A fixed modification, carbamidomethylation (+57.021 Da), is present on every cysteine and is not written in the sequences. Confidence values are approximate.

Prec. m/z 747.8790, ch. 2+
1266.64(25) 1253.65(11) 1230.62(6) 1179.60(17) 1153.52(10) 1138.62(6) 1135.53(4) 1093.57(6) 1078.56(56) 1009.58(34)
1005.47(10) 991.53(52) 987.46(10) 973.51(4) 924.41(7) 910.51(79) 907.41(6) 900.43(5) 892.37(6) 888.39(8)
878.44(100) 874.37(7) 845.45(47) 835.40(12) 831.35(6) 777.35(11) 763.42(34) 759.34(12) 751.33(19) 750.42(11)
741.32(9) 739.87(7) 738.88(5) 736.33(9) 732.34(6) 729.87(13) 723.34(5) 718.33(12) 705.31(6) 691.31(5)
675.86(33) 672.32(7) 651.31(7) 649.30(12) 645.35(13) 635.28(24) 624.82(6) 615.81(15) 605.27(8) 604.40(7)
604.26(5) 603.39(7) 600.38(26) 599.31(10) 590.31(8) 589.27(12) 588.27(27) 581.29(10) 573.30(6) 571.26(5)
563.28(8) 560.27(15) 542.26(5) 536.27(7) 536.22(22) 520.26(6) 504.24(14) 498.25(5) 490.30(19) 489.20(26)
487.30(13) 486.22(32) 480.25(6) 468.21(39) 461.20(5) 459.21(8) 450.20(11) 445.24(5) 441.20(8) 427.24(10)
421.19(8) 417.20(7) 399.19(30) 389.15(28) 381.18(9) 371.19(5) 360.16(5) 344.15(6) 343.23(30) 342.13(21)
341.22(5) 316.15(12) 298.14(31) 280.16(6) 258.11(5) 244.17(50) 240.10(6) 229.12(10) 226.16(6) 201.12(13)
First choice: DLSTSIDCLFVPK - 99%
Modifications: only the fixed ones; Formula: C66H107N15O22S; Matched intensity: 43%; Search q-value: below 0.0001; Measured neutral mass: 1493.743 Da; Residues the ladder does not order: D1-L2, P12-K13
Fragment ions: 244.17 y2, 343.23 y3, 490.30 y4, 603.39 y5, 763.42 y6, 878.44 y7, 991.53 y8, 1078.56 y9, 1179.60 y10, 590.31 y10^2, 1266.64 y11, 229.12 b2, 316.15 b3, 417.20 b4, 732.34 b7, 892.37 b8, 1005.47 b9, 973.51 y8-H2O, 624.82 y11-H2O^2, 298.14 b3-H2O, 399.19 b4-H2O, 486.22 b5-H2O, 599.31 b6-H2O, 874.37 b8-H2O, 201.12 a2, 738.88 precursor-H2O^2, 389.15 int(IDC), 421.19 int(CLF), 520.26 int(CLFV), 536.22 int(DCLF)

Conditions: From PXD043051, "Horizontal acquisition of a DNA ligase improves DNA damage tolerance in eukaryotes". The sample was sourced from Adineta vaga. Sample details: material: whole animal soluble protein extract. Digested with trypsin. Analysis was carried out on timsTOF Pro.